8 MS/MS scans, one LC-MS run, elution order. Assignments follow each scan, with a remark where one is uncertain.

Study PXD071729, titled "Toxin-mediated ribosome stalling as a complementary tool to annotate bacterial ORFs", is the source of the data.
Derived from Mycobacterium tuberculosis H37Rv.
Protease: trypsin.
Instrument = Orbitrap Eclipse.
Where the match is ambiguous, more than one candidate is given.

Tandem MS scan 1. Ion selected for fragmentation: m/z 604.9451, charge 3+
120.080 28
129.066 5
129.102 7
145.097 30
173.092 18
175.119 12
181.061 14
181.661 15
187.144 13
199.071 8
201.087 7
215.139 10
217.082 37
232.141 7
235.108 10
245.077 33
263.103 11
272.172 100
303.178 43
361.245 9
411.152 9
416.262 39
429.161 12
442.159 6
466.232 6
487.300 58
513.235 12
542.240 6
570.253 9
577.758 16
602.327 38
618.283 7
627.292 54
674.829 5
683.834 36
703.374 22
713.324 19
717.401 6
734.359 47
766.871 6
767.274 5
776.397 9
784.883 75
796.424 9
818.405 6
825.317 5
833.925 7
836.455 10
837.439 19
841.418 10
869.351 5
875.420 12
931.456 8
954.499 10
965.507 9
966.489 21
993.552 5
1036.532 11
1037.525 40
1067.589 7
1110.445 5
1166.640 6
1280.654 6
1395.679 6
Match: DETTIVEGAGDTDAIAGR, carrying a sodium ion in place of a proton (+21.982 Da) at an undetermined site [90%]
From protein: Chaperonin GroEL 2 (groEL2, P9WPE7)
Ions assigned: 129.07: int GA | 175.12: y1 | 187.14: int TI-CO | 215.14: int TI | 217.08: a2 | 232.14: y2 | 245.08: b2 | 303.18: y3 | 416.26: y4 | 429.16: b4-H2O | 487.30: y5 | 577.76: y12²⁺ | 602.33: y6 | 618.28: y13-H2O²⁺ | 627.29: y13²⁺ | 674.83: y14-H2O²⁺ | 683.83: y14²⁺ | 703.37: y7 | 734.36: y15²⁺ | 784.88: y16²⁺ | 818.41: y8 | 875.42: y9

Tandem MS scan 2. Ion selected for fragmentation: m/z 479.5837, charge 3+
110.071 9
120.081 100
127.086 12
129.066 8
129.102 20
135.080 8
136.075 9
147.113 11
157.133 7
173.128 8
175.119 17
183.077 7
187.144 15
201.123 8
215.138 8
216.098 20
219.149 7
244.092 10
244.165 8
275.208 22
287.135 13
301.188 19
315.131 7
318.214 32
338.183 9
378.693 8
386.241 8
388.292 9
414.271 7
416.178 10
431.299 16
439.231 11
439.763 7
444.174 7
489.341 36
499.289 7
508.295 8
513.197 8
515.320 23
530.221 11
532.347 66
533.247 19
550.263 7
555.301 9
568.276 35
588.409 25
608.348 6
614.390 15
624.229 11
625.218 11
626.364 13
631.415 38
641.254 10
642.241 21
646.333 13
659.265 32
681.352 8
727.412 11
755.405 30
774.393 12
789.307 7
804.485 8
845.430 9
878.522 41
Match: TNAENEFVTIK[Carbamyl]K [90%]
Modifications: carbamylation on K11 | Mass error: -1.0 ppm | From protein: Keratin, type II cytoskeletal 1 (KRT1, P04264) | Residues the ladder does not order: T1-N2
Ions assigned: 120.08: Imm-F | 129.10: y1-H2O | 147.11: y1 | 173.13: int VT-CO | 187.14: int TI-CO | 201.12: int VT | 215.14: int TI | 216.10: b2 | 244.09: int EN | 287.14: b3 | 301.19: y2-NH3 | 315.13: int NAE | 318.21: y2 | 386.24: int TIK[Carbamyl] | 414.27: y3-NH3 | 416.18: b4 | 431.30: y3 | 444.17: int AENE | 513.20: b5-NH3 | 515.32: y4-NH3 | 530.22: b5 | 532.35: y4 | 614.39: y5-NH3 | 631.42: y5 | 641.25: b6-H2O | 642.24: b6-NH3 | 659.27: b6 | 789.31: b7-NH3

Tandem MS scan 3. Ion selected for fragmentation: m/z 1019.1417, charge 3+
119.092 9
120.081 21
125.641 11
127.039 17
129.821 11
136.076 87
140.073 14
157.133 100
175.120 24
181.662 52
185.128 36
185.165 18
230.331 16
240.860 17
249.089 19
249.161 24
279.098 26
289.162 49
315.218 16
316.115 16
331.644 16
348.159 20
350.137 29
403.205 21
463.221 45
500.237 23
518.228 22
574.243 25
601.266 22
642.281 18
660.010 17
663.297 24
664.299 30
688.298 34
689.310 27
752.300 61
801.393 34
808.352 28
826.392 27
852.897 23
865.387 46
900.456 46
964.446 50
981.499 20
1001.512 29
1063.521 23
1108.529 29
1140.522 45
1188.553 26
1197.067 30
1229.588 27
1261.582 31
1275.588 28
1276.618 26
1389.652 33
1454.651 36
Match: no reliable match

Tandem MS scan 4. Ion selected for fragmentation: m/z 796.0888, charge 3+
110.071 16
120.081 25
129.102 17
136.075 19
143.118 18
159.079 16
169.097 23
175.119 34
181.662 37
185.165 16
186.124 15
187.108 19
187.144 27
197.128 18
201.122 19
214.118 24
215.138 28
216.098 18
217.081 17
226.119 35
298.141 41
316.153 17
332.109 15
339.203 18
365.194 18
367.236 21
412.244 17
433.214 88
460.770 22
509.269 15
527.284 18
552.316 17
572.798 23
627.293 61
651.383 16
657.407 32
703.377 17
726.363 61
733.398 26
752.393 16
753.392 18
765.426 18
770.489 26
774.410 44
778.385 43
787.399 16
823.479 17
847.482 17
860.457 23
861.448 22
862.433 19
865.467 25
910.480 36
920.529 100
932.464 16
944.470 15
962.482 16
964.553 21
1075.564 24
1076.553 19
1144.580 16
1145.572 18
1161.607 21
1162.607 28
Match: ELGLNPQIVNVNGGAIAVGHPLGM[Oxidation] [90%]
Modifications: oxidation on M24 | Mass error: -1.2 ppm | From protein: Probable acetyl-CoA acetyltransferase (fadA4, P9WG69) | Residues the ladder does not order: E1-N5, P6-Q7, N10-A15, I16-A17, G19-H20, P21-M24
Ions assigned: 110.07: Imm-H | 215.14: a2 | 339.20: int PQI | 365.19: int AVGH | 433.21: y4 | 509.27: b5-H2O | 527.28: b5 | 552.32: int PQIVN | 627.29: y6 | 651.38: int PQIVNV | 726.36: y7 | 733.40: y8-CH4SO | 752.39: b7 | 847.48: b8-H2O | 865.47: b8 | 910.48: y9 | 964.55: b9

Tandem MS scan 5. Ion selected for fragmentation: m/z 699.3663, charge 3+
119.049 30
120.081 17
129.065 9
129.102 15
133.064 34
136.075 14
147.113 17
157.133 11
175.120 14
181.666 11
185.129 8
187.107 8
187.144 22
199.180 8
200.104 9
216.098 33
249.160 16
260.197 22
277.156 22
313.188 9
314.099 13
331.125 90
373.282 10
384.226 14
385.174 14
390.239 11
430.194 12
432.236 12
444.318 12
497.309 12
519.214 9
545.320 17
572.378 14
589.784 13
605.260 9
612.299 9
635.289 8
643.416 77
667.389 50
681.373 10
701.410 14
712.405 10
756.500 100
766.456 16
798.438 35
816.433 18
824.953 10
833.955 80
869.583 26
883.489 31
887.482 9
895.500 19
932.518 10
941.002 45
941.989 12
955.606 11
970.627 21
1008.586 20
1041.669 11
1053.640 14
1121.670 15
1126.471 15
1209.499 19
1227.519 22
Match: TNDVAGDGTTTATILAQALIK, carrying a sodium ion in place of a proton (+21.982 Da) at an undetermined site [90%]
From protein: Chaperonin GroEL 1 (groEL1, P9WPE9)
Ions assigned: 129.07: int AG | 129.10: y1-H2O | 147.11: y1 | 157.13: int LA-CO | 185.13: int LA | 187.14: y3²⁺ | 200.10: int AQ | 216.10: b2 | 260.20: y2 | 313.19: int LAQ | 314.10: b3-NH3 | 331.13: b3 | 373.28: y3 | 384.23: int LAQA | 430.19: b4 | 444.32: y4 | 572.38: y5 | 643.42: y6 | 756.50: y7 | 798.44: y16²⁺ | 824.95: y17-H2O²⁺ | 833.96: y17²⁺ | 869.58: y8 | 883.49: y18²⁺ | 941.00: y19²⁺ | 970.63: y9 | 1041.67: y10 | 1126.47: b12 | 1209.50: b13-H2O | 1227.52: b13

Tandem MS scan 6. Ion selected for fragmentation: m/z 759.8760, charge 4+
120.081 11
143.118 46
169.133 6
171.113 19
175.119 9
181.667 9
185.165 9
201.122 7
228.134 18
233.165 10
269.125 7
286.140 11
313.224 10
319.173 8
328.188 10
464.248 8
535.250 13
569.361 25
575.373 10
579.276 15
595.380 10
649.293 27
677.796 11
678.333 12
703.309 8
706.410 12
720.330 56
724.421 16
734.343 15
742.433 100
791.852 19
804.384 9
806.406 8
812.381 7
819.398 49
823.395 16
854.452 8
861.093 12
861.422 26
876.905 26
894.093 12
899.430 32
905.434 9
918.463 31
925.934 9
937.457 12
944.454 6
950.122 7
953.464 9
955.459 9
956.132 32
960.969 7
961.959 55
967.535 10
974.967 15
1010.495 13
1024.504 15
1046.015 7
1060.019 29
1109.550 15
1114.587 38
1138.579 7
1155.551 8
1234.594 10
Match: AVGIDLGTTNSVVSVLEGGDPVVVANSEGSR + a calcium ion in place of two protons (+37.947 Da) (site open) [40%]; else something else [60%]
Ions assigned: 143.12: a2 | 171.11: b2 | 175.12: y1 | 228.13: b3 | 286.14: int GID | 319.17: y3 | 535.25: y5 | 649.29: y6 | 703.31: y7-NH3 | 720.33: y7 | 812.38: y16²⁺ | 819.40: y8 | 905.43: y18²⁺ | 918.46: y9 | 1114.59: y11 | 1155.55: y23²⁺ | 1234.59: y25²⁺

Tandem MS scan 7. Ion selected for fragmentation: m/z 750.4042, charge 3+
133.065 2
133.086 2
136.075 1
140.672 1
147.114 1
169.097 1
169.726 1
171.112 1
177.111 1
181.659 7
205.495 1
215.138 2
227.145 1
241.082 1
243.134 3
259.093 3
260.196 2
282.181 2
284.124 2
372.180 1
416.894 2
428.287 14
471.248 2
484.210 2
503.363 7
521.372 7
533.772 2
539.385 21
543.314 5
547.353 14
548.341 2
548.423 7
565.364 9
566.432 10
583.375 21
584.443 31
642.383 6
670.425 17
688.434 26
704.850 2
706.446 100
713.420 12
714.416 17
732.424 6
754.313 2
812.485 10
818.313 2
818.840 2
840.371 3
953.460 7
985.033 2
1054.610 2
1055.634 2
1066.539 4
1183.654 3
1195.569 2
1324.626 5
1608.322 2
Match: LQDGPDVDLIEELVAVDPAIK [99%]
Modifications: none | Mass error: +3.1 ppm | From protein: Aspartate aminotransferase (Rv3722c, O69689) | Residues the ladder does not order: L1-D8, P18-A19
Ions assigned: 147.11: y1 | 260.20: y2 | 428.29: y4 | 543.31: y5 | 642.38: y6 | 713.42: y7 | 812.49: y8 | 840.37: b8 | 953.46: b9 | 1054.61: y10 | 1066.54: b10 | 1183.65: y11 | 1195.57: b11 | 1324.63: b12

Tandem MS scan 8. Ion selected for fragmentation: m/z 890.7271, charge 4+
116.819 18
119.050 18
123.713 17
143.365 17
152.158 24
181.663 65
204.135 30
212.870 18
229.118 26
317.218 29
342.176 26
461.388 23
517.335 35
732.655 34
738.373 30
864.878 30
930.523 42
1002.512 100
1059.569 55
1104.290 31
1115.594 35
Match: KAMLQDMAILTGGQVISEEVGLTLENADLSLLGK as its M+2 isotope [60%]; else something else [40%]
Ions assigned: 204.14: y2 | 229.12: int EV | 317.22: y3 | 342.18: int GGQV | 517.34: y5 | 930.52: y9 | 1002.51: b9 | 1059.57: y10 | 1115.59: b10